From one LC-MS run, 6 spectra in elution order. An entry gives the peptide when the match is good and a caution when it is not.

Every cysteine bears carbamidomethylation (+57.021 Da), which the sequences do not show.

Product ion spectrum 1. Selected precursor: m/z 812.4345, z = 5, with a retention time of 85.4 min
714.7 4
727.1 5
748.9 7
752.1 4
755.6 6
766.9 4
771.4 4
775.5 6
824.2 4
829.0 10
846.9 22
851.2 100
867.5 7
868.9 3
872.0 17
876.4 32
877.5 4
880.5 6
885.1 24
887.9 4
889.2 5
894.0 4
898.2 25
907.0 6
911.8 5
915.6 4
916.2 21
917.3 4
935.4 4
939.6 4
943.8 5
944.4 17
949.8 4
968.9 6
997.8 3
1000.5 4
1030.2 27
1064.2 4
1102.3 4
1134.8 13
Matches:
1. DAVLASTPDTPSPMIAINGNKINRKPLM(ox)EAVKLTHEVA (prob. 0.40)
2. DAVLASTPDTPSPM(ox)IAINGNKINRKPLMEAVKLTHEVA (prob. 0.20)
3. another sequence or form (prob. 0.40)
Ion assignments, taking the likeliest candidate:
898.2 → b18 2+
1030.2 → y28 3+

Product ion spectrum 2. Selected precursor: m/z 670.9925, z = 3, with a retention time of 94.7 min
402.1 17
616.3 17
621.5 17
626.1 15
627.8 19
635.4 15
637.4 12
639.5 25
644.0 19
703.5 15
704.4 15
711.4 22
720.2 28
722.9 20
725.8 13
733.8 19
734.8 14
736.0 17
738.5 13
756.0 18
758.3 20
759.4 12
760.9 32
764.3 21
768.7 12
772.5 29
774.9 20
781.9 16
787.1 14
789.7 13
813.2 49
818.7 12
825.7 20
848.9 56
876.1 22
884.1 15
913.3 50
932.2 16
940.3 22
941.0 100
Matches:
1. DAEAWFNEKSKELTTEI (prob. 0.98)
Mods: none; Formula: C89H135N21O32; Theoretical neutral mass: 2009.9582 Da; Mass error: -1.3 ppm; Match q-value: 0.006; Protein match: Keratin, type I cytoskeletal 10 (KRT10, P13645)
Ion assignments:
720.2 → b6 or y12 2+
774.9 → b13 2+
813.2 → y13 2+
825.7 → b14 2+
848.9 → y14 2+
876.1 → b15 2+
913.3 → y15 2+

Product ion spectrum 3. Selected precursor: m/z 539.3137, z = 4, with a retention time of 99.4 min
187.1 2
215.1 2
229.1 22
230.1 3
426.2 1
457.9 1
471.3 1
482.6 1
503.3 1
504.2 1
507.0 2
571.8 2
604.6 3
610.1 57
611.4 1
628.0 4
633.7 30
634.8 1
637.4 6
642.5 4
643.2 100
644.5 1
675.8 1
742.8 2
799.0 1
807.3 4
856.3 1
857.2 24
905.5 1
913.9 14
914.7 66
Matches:
1. DVDLKGKNVLIRVDFNVPL (prob. 0.90)
Mods: none; Formula: C98H164N26O28; Theoretical neutral mass: 2153.2208 Da; Mass error: +2.3 ppm; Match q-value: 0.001; Protein match: Phosphoglycerate kinase (pgk1, O60101)
Ion assignments:
229.1 → y2
610.1 → b16 3+
633.7 → y11-H2O 2+
643.2 → y11 2+
857.2 → b15 2+
913.9 → b16 2+

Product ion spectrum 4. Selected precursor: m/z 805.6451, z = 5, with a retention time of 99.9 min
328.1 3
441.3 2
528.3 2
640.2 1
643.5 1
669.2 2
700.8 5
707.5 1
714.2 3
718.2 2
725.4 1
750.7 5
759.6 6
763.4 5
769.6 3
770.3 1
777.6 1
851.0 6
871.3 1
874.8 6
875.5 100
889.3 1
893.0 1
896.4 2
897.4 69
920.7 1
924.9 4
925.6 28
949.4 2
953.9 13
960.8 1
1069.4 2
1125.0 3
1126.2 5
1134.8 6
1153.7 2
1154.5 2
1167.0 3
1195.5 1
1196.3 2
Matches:
1. DVILSPPVSAERIVEIGPSPTLAGMAKRTLKLKYENM (prob. 0.60)
2. another sequence or form (prob. 0.40)
Ion assignments:
328.1 → b3
528.3 → b5
718.2 → y19 3+
750.7 → y20 3+
769.6 → y21 3+
925.6 → y7
1125.0 → y20 2+
1153.7 → y21 2+

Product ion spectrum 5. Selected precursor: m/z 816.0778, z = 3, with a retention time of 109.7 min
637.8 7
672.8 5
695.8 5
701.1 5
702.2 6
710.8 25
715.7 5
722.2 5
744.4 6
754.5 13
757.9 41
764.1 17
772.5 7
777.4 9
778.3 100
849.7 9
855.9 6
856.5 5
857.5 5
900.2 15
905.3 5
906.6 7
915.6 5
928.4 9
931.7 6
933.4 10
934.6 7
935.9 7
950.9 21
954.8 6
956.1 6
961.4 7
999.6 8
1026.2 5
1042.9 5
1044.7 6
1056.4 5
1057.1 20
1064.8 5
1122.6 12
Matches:
1. DSTSRWAEALREISGRLAEMPA (prob. 0.90)
Mods: none; Formula: C103H168N32O35S; Theoretical neutral mass: 2445.2071 Da; Mass error: +1.8 ppm; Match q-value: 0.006; Protein match: V-type proton ATPase catalytic subunit A (vma1, P31406)
Ion assignments:
757.9 → y14 2+
857.5 → y16 2+
933.4 → b8
950.9 → y17 2+
1044.7 → y10
1122.6 → y20 2+

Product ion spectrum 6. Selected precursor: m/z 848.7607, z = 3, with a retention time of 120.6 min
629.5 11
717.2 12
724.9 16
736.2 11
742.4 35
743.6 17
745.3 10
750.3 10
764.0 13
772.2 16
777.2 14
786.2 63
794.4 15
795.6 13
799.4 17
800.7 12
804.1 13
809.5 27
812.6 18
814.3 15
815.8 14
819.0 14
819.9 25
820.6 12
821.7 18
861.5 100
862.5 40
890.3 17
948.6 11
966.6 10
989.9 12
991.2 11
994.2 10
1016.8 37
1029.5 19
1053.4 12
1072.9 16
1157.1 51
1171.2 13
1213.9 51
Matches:
1. DESSVLYWAYKNNIPIYSPALT (prob. 0.90)
Mods: none; Formula: C119H174N26O36; Theoretical neutral mass: 2543.2584 Da; Mass error: +0.7 ppm; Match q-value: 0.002; Protein match: Probable deoxyhypusine synthase (SPBC1271.04c, O94337)
Ion assignments:
786.2 → b13 2+
794.4 → b7
861.5 → y8
862.5 → y8 isotope
1029.5 → b17 2+
1072.9 → b18 2+
1157.1 → b20 2+

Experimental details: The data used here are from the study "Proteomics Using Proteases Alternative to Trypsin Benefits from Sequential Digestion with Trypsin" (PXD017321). Organism of origin: Schizosaccharomyces pombe OY26. Experimental condition: strain: oy26; material: whole cell lysate; extract: in-gel digest with AspN. Protease: Asp-N. MS instrument: LTQ Orbitrap Elite | fragmentation: CID. Fragments were measured at unit resolution, so match them within 0.5 m/z.